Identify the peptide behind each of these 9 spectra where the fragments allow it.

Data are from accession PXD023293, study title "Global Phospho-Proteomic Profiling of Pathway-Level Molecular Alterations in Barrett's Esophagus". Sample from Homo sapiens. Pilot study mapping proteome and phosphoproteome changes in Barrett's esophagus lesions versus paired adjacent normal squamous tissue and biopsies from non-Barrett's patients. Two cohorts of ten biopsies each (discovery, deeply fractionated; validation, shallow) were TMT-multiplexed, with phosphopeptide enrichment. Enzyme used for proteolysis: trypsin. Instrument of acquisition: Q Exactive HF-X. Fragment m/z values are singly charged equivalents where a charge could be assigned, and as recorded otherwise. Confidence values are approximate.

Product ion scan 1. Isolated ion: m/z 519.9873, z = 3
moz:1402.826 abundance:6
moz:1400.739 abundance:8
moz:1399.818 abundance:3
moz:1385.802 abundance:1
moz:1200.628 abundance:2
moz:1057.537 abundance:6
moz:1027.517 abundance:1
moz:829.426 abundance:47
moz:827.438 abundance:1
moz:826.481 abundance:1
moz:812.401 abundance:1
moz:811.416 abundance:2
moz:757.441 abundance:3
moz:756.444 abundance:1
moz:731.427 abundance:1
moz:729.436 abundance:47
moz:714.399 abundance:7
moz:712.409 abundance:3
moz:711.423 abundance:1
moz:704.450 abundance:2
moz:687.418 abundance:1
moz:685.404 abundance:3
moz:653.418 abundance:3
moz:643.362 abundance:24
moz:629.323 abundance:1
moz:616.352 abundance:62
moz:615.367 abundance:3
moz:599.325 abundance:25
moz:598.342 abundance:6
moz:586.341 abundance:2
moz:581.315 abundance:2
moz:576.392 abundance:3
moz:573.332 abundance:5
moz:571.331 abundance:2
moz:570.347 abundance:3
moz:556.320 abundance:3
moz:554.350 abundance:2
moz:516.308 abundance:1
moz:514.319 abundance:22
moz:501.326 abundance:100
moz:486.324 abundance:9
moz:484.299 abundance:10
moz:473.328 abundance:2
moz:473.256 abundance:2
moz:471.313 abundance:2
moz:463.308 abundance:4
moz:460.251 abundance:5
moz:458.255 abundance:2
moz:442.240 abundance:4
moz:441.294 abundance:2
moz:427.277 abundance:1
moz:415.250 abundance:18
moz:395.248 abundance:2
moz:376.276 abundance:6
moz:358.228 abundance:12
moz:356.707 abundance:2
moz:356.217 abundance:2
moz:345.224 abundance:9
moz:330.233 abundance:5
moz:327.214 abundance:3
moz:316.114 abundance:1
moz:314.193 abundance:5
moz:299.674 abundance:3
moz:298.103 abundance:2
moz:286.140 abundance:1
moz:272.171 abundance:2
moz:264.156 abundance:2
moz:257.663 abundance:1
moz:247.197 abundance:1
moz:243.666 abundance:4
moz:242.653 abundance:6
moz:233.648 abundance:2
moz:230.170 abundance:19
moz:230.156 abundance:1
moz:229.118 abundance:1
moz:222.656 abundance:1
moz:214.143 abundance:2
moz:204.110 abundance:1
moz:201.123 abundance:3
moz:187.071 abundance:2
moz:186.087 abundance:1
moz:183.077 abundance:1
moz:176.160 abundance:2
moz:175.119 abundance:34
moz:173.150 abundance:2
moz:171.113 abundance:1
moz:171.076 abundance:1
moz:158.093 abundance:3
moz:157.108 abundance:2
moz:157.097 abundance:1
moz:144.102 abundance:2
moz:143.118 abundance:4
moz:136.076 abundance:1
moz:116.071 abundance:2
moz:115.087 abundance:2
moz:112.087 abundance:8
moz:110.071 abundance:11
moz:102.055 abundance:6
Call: (tmt)-QNK(tmt)RLDAVR
Match confidence: more likely than not
Alternatives: none in contention
Annotation: 112.087 immonium R-NH3, 157.108 y1-H2O, 158.093 y1-NH3, 175.119 y1, 230.170 intact tag, 286.140 internal DAV, 327.214 y3-H2O, 330.233 a1, 345.224 y3, 356.217 y6-H2O^2+, 356.707 y6-NH3^2+, 358.228 b1, 442.240 y4-H2O, 460.251 y4, 514.319 prec-NH3^3+, 573.332 y5, 711.423 y6-H2O, 712.409 y6-NH3, 729.436 y6

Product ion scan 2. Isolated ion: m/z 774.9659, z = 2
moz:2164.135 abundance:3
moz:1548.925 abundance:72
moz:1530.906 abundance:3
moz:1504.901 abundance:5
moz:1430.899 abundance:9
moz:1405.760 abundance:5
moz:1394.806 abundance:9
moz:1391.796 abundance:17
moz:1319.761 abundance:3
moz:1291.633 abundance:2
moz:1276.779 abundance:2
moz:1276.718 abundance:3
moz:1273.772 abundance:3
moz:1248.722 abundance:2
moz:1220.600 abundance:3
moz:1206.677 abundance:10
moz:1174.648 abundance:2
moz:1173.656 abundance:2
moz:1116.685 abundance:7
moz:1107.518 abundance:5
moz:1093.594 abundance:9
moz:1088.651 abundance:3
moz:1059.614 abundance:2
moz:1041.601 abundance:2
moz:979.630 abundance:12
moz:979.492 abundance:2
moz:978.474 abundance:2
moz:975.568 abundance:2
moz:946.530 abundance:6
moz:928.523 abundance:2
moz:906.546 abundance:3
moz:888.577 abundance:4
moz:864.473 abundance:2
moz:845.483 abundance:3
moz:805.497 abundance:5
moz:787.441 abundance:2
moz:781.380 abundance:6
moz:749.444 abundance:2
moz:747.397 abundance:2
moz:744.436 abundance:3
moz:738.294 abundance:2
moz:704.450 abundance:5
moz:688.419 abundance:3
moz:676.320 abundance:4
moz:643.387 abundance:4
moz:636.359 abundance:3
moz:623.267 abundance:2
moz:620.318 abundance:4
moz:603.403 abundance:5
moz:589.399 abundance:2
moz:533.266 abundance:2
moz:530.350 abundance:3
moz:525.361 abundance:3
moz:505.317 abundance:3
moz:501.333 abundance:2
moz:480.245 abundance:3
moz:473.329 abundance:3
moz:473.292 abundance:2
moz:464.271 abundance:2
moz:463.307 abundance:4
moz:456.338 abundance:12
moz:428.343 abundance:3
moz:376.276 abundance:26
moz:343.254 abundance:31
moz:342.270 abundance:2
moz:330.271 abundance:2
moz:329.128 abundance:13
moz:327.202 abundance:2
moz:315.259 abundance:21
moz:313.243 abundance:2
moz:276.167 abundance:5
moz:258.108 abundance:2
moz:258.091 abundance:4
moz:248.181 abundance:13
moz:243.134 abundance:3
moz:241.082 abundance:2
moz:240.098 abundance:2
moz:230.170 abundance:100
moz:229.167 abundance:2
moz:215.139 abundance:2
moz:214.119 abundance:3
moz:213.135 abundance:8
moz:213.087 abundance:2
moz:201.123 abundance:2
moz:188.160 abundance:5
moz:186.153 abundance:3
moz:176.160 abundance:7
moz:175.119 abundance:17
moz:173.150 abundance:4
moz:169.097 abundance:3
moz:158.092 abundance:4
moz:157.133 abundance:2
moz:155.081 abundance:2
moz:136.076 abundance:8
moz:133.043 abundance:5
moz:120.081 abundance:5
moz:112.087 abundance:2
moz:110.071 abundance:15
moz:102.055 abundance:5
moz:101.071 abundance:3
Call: (tmt)-IIFVPEMNK(tmt)
Match confidence: about even
Alternatives: none in contention
Annotation: 102.055 immonium E, 120.081 immonium F, 230.170 intact tag, 315.259 a1, 343.254 b1, 376.276 y1, 428.343 a2, 456.338 b2, 473.292 y2-NH3, 603.403 b3, 928.523 y6-H2O, 946.530 y6, 1041.601 b7-H2O, 1059.614 b7, 1093.594 y7, 1173.656 b8, 1206.677 y8, 1548.925 prec

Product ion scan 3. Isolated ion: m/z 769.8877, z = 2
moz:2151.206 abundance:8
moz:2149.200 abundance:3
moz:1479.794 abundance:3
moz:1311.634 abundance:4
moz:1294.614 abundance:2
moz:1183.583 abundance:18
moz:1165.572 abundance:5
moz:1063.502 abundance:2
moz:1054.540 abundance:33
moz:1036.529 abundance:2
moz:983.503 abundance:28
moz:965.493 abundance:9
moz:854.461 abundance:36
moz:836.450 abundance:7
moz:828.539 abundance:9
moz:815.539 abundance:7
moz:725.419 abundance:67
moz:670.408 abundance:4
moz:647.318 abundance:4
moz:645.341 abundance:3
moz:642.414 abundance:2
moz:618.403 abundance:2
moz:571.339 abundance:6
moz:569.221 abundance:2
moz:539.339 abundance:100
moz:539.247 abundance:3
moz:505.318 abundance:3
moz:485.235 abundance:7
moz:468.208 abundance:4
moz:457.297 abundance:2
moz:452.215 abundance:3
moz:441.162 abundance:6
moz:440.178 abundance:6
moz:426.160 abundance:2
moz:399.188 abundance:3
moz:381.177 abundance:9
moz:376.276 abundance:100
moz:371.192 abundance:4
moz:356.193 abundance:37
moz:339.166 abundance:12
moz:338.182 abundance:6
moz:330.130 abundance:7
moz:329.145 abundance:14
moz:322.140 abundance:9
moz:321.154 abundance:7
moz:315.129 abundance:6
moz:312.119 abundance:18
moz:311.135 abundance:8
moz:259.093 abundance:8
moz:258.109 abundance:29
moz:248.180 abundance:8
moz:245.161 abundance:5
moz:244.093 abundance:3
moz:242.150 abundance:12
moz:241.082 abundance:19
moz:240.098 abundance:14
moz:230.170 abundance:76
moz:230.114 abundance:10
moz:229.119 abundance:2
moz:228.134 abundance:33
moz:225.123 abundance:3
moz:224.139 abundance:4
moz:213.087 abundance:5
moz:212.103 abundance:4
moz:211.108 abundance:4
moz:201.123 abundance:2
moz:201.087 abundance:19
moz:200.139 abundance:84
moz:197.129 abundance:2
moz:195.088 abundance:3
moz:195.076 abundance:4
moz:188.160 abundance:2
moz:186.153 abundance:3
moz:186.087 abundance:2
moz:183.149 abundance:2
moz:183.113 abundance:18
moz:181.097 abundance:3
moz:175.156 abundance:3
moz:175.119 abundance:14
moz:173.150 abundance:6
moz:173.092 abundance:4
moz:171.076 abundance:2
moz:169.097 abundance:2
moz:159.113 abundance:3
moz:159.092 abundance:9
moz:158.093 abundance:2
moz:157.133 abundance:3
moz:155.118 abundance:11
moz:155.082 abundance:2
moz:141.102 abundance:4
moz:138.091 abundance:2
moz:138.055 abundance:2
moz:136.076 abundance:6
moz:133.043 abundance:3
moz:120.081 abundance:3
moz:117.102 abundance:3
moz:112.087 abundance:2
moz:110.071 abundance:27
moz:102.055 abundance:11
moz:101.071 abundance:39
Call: (ac)-QGTRAELSAHSPSR
Match confidence: about even
Alternatives: none in contention
Annotation: 101.071 immonium Q, 102.055 immonium E, 110.071 immonium H, 112.087 immonium R-NH3, 158.093 y1-NH3, 171.076 b1, 175.119 y1, 311.135 b3-H2O, 312.119 b3-NH3, 329.145 b3, 371.192 y7^2+, 539.247 b5-NH3, 836.450 y8-H2O, 854.461 y8, 965.493 y9-H2O, 983.503 y9, 1036.529 y10-H2O, 1054.540 y10

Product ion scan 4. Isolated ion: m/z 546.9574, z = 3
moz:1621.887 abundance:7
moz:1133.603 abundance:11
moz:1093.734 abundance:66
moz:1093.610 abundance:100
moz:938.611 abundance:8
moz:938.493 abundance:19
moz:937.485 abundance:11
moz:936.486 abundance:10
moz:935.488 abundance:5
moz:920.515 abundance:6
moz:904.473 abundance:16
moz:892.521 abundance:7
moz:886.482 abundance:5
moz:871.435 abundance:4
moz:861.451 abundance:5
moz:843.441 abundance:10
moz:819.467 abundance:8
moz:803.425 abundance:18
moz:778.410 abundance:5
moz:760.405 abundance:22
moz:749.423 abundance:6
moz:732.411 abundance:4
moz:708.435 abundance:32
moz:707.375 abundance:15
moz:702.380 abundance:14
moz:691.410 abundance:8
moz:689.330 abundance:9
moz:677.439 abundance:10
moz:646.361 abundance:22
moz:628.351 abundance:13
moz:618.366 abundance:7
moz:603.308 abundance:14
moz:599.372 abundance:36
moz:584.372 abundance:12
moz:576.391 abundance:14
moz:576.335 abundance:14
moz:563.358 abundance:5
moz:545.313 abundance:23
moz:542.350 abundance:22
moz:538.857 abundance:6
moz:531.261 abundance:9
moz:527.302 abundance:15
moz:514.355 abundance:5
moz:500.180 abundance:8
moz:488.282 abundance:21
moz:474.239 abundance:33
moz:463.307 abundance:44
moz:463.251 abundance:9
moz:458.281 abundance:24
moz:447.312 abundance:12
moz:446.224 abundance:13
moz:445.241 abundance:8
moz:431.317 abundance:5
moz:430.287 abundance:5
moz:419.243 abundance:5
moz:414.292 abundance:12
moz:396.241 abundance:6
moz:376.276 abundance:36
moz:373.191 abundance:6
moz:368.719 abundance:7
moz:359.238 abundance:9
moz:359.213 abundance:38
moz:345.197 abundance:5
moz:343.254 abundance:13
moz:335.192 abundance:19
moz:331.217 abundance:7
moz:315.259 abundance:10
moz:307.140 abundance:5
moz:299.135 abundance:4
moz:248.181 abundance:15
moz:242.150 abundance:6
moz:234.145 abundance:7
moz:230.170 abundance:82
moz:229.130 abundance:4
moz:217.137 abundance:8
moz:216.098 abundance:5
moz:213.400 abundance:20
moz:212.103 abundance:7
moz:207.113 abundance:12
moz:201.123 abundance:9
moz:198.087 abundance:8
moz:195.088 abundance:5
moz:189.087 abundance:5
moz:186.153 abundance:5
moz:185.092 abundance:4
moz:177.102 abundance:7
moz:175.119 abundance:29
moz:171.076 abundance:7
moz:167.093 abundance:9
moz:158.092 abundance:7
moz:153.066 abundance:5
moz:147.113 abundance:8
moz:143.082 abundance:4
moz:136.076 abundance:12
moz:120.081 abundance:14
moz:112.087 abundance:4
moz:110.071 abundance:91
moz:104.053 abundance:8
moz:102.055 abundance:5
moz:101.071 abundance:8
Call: none found

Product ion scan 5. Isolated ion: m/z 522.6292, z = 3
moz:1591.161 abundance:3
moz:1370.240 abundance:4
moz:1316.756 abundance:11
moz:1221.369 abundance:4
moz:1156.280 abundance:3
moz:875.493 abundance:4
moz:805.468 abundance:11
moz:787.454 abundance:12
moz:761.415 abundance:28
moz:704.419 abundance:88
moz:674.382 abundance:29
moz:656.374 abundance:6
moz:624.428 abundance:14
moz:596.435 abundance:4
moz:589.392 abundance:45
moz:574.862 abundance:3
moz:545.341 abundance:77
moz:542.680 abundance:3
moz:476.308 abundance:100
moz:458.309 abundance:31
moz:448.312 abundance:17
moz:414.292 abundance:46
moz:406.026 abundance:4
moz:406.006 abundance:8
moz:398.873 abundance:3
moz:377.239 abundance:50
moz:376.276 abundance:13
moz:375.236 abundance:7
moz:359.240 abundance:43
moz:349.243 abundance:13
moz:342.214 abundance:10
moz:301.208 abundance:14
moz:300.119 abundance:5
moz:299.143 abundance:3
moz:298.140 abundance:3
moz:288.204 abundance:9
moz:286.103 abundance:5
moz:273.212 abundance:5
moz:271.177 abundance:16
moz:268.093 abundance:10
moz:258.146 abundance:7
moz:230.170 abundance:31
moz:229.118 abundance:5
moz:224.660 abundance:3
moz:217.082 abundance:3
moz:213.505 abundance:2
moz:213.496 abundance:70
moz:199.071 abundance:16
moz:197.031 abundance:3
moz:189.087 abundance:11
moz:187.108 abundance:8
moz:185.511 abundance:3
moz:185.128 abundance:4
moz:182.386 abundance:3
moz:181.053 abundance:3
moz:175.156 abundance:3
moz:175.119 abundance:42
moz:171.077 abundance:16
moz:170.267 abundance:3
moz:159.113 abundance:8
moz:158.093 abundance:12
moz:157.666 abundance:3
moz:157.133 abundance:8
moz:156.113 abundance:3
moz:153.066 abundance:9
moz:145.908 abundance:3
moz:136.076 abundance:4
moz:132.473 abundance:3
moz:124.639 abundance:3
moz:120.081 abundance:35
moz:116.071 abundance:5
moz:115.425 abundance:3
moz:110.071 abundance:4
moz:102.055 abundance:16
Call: unknown

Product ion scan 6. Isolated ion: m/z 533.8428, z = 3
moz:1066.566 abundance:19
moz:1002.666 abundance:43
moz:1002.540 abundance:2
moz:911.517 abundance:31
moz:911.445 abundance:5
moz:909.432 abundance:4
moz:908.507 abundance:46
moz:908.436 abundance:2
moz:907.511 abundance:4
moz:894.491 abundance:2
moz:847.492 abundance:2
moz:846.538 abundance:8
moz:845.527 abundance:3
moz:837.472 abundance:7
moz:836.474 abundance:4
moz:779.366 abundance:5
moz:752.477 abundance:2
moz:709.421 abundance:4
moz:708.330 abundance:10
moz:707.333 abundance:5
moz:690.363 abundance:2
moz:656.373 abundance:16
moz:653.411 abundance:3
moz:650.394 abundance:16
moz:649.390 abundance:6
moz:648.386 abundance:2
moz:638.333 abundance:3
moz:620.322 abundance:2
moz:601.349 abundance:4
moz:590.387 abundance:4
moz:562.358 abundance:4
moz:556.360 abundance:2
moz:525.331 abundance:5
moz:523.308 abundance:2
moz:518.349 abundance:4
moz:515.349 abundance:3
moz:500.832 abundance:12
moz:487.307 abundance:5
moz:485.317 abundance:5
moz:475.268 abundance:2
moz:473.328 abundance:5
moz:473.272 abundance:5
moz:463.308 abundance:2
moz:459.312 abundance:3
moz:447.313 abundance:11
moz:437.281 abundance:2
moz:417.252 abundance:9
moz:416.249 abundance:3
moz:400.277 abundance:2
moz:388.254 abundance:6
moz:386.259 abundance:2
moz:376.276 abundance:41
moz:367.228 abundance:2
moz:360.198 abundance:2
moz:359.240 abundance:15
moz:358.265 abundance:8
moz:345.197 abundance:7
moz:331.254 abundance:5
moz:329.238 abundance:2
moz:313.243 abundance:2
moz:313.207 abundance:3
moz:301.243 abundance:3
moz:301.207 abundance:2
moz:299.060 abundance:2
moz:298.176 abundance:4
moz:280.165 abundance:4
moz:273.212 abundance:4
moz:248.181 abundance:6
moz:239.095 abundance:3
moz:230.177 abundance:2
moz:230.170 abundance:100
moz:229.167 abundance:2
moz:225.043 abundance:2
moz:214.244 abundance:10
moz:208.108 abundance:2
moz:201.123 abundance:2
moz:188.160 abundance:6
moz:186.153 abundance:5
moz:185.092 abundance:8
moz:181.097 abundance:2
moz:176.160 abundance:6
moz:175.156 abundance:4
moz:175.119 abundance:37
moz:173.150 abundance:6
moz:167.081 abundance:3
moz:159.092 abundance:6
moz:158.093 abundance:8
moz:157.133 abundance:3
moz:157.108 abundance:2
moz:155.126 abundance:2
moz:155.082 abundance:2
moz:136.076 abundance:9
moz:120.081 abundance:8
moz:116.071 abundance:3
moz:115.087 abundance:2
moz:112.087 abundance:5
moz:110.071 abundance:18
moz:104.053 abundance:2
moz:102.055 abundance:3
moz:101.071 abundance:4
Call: unassigned

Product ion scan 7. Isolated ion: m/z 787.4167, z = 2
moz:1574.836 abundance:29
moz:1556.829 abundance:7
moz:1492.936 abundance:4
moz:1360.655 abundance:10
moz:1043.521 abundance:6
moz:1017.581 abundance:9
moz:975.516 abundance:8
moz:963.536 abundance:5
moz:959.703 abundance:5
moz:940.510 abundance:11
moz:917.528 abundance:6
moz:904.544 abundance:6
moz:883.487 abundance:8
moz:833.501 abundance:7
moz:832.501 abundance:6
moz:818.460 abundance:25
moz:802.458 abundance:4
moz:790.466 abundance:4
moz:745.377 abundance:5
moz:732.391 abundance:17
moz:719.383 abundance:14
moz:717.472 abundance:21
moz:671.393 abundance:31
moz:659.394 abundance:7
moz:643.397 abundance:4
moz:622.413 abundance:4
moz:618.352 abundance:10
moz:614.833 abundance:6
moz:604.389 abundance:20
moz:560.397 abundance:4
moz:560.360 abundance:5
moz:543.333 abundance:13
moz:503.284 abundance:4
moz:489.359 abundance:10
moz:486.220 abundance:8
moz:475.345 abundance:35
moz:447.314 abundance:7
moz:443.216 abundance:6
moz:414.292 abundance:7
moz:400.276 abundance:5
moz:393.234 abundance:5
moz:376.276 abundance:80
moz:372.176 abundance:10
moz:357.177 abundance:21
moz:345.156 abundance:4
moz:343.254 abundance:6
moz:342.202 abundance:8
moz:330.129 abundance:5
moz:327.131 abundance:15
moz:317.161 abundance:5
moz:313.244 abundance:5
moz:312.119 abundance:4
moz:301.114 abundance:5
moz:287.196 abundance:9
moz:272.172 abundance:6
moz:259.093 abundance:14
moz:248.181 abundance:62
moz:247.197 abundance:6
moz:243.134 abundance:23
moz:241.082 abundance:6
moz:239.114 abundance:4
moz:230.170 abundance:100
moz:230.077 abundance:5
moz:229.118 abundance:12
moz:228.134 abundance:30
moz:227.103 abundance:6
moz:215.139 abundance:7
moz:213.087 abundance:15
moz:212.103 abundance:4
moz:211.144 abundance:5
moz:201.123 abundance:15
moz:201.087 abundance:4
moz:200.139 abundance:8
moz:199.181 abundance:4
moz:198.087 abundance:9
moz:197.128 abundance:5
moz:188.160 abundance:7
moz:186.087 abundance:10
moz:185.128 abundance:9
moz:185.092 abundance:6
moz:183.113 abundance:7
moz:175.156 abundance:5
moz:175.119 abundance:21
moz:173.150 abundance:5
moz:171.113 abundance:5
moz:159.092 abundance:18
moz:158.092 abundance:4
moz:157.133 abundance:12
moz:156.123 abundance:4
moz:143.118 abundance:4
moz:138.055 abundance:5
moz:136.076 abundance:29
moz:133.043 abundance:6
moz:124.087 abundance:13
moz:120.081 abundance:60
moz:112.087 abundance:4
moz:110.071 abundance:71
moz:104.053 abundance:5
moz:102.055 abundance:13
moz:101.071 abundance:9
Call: not identified

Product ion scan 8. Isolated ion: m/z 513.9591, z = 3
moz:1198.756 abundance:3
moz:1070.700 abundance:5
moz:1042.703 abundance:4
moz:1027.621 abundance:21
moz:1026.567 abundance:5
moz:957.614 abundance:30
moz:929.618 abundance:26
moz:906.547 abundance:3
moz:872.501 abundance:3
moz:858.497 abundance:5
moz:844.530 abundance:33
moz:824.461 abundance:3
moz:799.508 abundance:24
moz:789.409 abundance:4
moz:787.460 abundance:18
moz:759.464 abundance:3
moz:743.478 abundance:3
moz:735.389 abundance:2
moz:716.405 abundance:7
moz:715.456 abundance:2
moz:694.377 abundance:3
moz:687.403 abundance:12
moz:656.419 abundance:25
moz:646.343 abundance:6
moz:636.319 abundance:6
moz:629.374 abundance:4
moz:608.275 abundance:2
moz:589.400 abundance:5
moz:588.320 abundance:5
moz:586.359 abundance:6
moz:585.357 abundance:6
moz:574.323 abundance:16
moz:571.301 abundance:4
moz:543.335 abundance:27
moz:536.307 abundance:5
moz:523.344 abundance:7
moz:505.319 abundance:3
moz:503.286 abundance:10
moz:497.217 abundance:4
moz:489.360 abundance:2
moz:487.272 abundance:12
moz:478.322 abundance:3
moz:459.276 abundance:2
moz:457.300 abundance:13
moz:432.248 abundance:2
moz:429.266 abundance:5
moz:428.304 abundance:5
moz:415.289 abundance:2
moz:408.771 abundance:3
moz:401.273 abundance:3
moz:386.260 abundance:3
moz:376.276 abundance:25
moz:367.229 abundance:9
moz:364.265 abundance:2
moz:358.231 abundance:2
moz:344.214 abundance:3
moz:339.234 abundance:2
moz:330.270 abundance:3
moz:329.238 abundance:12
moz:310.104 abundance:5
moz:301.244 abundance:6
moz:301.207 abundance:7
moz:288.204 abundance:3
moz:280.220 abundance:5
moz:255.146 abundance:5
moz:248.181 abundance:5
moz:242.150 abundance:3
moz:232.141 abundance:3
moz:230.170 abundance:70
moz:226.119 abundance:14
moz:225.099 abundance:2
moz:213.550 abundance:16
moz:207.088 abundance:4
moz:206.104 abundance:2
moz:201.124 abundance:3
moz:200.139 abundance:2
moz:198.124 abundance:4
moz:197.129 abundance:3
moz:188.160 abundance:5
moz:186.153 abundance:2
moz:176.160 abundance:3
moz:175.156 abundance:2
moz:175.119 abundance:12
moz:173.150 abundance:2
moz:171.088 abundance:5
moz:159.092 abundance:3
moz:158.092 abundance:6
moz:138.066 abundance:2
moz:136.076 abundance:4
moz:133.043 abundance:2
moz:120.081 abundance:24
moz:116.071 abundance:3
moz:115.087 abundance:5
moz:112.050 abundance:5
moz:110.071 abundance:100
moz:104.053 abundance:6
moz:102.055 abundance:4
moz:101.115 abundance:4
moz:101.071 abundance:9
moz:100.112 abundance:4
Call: (tmt)-MAAALHSIQVGGR
Match confidence: highly likely
Alternatives: none in contention
Theoretical neutral mass: 1538.8554 Da
Share of listed intensity explained: 31%
Annotation: 101.071 immonium Q, 104.053 immonium M, 110.071 immonium H, 158.092 y1-NH3, 175.119 y1, 230.170 intact tag, 232.141 y2, 432.248 b2, 503.286 b3, 574.323 b4, 629.374 y6, 687.403 b5, 716.405 y7, 824.461 b6

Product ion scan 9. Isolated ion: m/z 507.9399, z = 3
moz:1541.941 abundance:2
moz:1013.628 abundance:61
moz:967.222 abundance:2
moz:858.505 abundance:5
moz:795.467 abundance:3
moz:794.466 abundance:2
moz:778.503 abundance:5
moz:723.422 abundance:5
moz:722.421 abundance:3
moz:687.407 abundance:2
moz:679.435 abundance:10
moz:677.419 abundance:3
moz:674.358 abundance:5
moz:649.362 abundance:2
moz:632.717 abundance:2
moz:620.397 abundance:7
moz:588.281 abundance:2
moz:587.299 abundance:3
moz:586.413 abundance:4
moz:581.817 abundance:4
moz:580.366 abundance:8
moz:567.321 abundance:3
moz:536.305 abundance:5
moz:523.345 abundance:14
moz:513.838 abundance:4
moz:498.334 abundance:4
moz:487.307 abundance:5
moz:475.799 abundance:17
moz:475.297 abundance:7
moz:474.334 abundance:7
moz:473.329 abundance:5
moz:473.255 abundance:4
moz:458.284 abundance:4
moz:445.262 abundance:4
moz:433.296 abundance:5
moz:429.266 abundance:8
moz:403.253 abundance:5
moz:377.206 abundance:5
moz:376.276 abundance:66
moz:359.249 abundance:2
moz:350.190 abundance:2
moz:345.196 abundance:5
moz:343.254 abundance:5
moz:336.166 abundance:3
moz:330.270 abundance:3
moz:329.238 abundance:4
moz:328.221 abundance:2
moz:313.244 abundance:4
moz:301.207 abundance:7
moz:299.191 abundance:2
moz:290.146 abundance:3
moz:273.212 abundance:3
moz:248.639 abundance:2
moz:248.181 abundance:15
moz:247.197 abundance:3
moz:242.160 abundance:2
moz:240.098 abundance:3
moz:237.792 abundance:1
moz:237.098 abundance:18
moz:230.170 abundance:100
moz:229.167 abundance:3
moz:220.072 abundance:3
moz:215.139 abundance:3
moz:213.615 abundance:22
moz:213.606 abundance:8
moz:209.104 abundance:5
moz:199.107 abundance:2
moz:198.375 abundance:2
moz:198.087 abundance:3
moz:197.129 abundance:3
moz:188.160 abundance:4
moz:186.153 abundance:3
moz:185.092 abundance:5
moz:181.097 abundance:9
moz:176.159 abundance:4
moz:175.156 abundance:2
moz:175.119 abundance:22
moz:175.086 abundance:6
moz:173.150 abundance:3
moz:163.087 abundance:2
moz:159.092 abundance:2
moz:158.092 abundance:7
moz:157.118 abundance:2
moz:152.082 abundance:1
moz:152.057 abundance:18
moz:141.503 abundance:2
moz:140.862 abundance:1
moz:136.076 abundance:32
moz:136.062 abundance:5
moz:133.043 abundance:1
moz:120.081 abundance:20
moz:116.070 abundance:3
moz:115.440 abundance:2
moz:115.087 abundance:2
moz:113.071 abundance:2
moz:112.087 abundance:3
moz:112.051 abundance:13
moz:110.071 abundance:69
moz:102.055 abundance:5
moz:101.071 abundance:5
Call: not identified